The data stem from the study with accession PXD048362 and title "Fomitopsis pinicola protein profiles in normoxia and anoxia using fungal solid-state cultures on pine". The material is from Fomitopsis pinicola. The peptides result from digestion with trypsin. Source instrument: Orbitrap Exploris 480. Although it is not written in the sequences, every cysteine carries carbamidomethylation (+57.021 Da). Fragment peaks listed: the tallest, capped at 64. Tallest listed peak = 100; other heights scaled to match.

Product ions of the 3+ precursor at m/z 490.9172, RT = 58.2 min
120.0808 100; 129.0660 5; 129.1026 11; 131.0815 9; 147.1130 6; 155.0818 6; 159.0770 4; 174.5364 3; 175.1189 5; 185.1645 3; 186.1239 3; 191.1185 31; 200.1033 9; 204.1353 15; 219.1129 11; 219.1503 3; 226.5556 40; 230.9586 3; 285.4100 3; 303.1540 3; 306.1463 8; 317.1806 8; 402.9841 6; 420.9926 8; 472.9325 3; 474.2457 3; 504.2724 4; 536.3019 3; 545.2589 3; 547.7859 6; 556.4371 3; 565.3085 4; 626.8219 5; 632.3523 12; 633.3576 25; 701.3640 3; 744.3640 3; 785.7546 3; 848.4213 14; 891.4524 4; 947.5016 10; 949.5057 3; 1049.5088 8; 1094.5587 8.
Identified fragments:
147.1130	y1 +K
204.1353	y2 +G
545.2589	y5 +PED
701.3640	y6 +R
848.4213	y7 +F
947.5016	y8 +V
474.2457	y8++
1094.5587	y9 +F
547.7859	y9++
626.8219	y11++ +SA
219.1129	b2 +AF
306.1463	b3 +S
129.1026	y1-H2O
186.1239	y2-H2O
191.1185	a2
131.0815	internal SA-CO
159.0770	internal SA
120.0808	imm(F)
Peptide candidates:
  AFSAFVFRPEDGK: 99%
Calculated mass: 1469.7303 Da
Share of listed intensity explained: 58%
Bond coverage: 9 of 12
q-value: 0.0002